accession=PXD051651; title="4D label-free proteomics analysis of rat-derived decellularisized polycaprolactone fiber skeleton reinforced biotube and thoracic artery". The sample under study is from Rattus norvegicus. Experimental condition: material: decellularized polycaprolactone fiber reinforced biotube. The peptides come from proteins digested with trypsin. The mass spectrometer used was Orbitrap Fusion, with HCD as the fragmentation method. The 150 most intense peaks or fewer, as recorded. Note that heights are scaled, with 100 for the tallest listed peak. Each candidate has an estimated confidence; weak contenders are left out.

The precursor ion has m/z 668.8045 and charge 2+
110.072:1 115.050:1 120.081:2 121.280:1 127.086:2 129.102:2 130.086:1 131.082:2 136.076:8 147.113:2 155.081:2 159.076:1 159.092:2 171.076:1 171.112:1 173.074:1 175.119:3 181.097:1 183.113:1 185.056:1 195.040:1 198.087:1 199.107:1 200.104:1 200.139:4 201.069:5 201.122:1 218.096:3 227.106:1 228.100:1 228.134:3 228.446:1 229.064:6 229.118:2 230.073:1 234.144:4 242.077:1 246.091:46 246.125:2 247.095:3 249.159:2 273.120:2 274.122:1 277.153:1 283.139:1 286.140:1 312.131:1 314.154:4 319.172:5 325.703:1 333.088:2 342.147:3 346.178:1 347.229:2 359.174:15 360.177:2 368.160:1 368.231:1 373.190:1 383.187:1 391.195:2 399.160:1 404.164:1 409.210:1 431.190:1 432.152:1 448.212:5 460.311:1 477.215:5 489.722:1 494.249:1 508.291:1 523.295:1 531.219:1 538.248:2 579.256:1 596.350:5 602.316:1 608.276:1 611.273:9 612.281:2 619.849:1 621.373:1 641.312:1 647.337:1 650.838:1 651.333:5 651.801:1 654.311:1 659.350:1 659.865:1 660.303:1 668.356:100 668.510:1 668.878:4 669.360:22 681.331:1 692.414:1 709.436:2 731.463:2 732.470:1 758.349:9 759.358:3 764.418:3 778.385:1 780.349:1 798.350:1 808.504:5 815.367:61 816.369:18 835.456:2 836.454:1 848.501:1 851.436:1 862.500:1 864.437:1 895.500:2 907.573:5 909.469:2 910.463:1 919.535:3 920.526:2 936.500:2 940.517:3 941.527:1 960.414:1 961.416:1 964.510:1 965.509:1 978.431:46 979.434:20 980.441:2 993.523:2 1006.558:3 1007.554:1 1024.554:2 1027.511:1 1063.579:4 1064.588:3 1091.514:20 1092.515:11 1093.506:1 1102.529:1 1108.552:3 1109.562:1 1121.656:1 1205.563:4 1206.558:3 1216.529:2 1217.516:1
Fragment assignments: 120.081 F immonium | 136.076 Y immonium | 175.119 y_1 | 200.139 int(NL-CO) | 218.096 a_2 | 228.134 int(NL) | 229.064 b_2-NH3 | 246.091 b_2 | 247.095 b_2 iso1 | 249.159 int(LY-CO) | 277.153 int(LY) | 319.172 y_3 | 342.147 b_3-NH3 | 359.174 b_3 | 360.177 b_3 iso1 | 368.160 int(YGF) | 391.195 int(NLY) | 431.190 y_4-NH3 | 448.212 y_4 | 489.722 y_8++ | 579.256 b_5 | 611.273 y_5 | 612.281 y_5 iso1 | 758.349 y_6 | 759.358 y_6 iso1 | 815.367 y_7 | 816.369 y_7 iso1 | 960.414 y_8-H2O | 961.416 y_8-H2O iso1 | 978.431 y_8 | 979.434 y_8 iso1 | 980.441 y_8 iso2 | 1091.514 y_9 | 1092.515 y_9 iso1 | 1205.563 y_10 | 1206.558 y_10 iso1
First choice: MNLYGFYEGSR, probability 0.99
PTMs: none
Formula: C60H85N15O18S
Precursor error: +2.0 ppm
Matched intensity: 52%
Cleavages seen: 9 of 10
Observed mass: 1335.594 Da
Order not shown by the fragments: G9-S10